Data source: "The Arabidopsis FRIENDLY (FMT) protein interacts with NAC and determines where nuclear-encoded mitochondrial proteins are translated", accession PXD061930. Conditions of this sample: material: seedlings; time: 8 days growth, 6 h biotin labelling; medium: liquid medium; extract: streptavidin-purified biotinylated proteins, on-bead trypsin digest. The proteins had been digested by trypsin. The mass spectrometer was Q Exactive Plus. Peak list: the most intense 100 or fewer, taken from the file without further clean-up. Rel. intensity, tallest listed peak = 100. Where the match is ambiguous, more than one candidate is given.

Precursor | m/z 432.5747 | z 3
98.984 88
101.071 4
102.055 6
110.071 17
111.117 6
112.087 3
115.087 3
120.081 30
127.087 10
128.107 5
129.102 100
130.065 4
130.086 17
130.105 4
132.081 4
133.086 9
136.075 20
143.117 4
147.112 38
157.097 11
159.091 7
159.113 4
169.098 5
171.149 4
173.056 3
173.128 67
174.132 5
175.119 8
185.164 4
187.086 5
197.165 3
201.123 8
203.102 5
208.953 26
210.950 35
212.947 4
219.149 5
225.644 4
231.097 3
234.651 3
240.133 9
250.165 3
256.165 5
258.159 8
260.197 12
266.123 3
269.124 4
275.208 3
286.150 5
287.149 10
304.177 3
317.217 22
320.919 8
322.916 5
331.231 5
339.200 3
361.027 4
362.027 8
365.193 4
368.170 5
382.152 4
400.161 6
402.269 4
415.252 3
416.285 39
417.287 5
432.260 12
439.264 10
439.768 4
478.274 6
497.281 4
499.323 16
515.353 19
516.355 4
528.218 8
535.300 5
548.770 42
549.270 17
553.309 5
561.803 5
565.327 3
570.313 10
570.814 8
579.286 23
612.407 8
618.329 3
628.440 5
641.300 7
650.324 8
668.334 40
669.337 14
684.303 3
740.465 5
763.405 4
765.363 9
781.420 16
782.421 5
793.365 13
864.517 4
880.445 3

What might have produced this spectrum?
GVFDHQLPAALK (near certain, 99%)

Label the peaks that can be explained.
imm. Q: 101.071
imm. H: 110.071
imm. F: 120.081
a(2): 129.102
y(1)-NH3: 130.086
a(2)+i: 130.105
y(1): 147.112
b(2): 157.097
internal PAA: 240.133
y(5)²⁺: 250.165
internal AAL: 256.165
y(2): 260.197
y(3): 331.231
internal QLP: 339.200
internal FDH: 400.161
y(4): 402.269
y(8)²⁺: 439.264
y(8)²⁺+i: 439.768
y(5): 499.323
internal FDHQ: 528.218
y(10)-NH3²⁺: 561.803
y(10)²⁺: 570.313
y(10)²⁺+i: 570.814
y(6): 612.407
b(6): 684.303
y(7): 740.465

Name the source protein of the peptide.
Phragmoplastin DRP1C (DRP1C, Q8LF21), residues 363 to 374.

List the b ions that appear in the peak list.
b2 and b6.